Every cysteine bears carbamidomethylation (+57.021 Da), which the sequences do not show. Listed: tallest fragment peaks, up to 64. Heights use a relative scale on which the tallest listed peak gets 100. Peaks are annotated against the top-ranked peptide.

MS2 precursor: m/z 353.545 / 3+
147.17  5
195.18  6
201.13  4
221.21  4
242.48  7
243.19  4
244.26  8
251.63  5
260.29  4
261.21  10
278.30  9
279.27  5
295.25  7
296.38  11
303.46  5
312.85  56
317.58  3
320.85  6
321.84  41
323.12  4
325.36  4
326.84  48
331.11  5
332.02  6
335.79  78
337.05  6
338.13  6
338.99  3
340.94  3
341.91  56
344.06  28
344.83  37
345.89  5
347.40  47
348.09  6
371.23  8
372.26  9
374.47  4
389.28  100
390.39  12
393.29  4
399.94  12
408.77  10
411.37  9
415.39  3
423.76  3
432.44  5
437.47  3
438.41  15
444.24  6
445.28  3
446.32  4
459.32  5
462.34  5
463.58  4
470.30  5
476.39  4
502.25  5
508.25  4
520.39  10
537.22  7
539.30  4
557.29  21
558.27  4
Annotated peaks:
* 147.17 = y1 +K
* 261.21 = y2 +N
* 389.28 = y3 +Q
* 502.25 = y4 +L
* 470.30 = b4
* 557.29 = b5 +S
* 335.79 = b6++ +L
* 399.94 = b7++ +Q
* 244.26 = y2-NH3
* 372.26 = y3-NH3
* 326.84 = b6-H2O++
* 390.39 = y3 iso1
* 558.27 = b5 iso1
Putative peptide: KIIDSLQNK (near certain)
Mods: none; Calculated mass: 1057.6132 Da; Share of listed intensity explained: 38%; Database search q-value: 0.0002; Observed mass: 1057.613 Da

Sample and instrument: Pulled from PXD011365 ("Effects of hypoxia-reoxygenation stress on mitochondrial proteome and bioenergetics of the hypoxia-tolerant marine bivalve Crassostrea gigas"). The specimen is from Magallana gigas. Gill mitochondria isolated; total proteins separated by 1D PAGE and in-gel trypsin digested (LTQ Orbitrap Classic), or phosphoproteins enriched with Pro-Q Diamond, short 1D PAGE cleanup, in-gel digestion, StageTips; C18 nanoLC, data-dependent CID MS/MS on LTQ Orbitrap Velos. Experimental condition: material: gill mitochondria; extract: phosphoprotein-enriched mitochondrial proteins. The protease here was trypsin. Fragment tolerance: 0.5 m/z.